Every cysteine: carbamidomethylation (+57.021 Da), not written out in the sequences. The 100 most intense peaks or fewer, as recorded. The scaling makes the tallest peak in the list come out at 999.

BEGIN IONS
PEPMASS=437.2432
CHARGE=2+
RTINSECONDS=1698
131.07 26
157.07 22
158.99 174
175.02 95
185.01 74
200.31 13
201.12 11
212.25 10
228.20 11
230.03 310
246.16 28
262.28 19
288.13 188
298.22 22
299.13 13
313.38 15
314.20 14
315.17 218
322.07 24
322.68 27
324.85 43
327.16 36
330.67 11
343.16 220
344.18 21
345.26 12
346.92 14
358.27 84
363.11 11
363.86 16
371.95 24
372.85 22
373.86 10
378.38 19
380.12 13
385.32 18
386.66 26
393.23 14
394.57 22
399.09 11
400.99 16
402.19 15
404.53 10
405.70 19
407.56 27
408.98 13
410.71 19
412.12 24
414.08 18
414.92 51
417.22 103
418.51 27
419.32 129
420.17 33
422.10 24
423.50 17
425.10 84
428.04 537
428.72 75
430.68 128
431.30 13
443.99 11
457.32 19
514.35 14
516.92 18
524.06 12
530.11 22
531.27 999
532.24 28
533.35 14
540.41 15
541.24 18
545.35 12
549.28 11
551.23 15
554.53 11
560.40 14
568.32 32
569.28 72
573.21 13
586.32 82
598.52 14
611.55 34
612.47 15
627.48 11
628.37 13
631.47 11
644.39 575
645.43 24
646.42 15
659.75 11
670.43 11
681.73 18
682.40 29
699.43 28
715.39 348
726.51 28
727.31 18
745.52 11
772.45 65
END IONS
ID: TGAINELR (99%)
Mods: none
Share of listed intensity explained: 71%
Cleavages seen: 7 of 7
Precursor neutral mass: 872.472 Da
Residues whose order the peaks leave open: none
Annotated peaks:
131.07 → a2
157.07 → y1-H2O
158.99 → b2
175.02 → y1
230.03 → b3
288.13 → y2
315.17 → a4
322.68 → y5^2
343.16 → b4
358.27 → y6^2
386.66 → y7^2
417.22 → y3
428.04 → precursor-H2O^2
531.27 → y4
532.24 → y4 iso1
568.32 → b6-H2O
569.28 → b6-NH3
586.32 → b6
644.39 → y5
645.43 → y5 iso1
682.40 → b7-NH3
699.43 → b7
715.39 → y6
772.45 → y7

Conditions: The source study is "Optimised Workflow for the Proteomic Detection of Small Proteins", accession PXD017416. Sample: Bacillus subtilis subsp. subtilis str. 168. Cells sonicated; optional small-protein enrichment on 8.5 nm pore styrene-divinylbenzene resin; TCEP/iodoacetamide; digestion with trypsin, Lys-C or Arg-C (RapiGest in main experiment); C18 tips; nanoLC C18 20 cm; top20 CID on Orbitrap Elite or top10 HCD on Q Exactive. Proteolysis was carried out with trypsin. The peptide ions were fragmented by CID. Fragment tolerance: 0.5 m/z.